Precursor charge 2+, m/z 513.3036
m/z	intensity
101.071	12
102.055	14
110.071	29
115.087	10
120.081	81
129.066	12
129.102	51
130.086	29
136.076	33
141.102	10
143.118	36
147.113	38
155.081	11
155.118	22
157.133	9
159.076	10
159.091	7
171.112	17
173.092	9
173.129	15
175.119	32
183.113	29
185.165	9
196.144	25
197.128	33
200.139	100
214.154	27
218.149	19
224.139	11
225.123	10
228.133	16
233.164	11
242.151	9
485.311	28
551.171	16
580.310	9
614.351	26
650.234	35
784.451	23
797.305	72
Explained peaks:
- 147.11: y(1)
- 218.15: y(2)
- 485.31: y(5)
- 614.35: y(6)
- 784.45: y(8)
- 242.15: b(2)
- 129.10: y(1)-H2O
- 130.09: y(1)-NH3
- 200.14: y(2)-H2O
- 224.14: b(2)-H2O
- 225.12: b(2)-NH3
- 580.31: b(6)-H2O
- 101.07: a(1)
- 214.15: a(2)
- 102.06: immonium E
ID: QLGLEGPLAK
P(correct): 0.99
Next best: n/a
Chemical formula: C46H80N12O14; Calculated monoisotopic mass: 1024.5917 Da; Precursor error: +0.9 ppm; Intensity explained: 41%; Cleavages seen: 5 of 9

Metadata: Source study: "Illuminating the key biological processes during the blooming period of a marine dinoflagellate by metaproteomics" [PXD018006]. The analysed material came from Prorocentrum donghaiense. Sample conditions: material: cells (field phytoplankton); setting: coastal sea, dinoflagellate bloom area; extract: tryptic peptides, high-pH reversed-phase fraction. Digested with trypsin. Fragmentation: HCD; instrument: Q Exactive HF.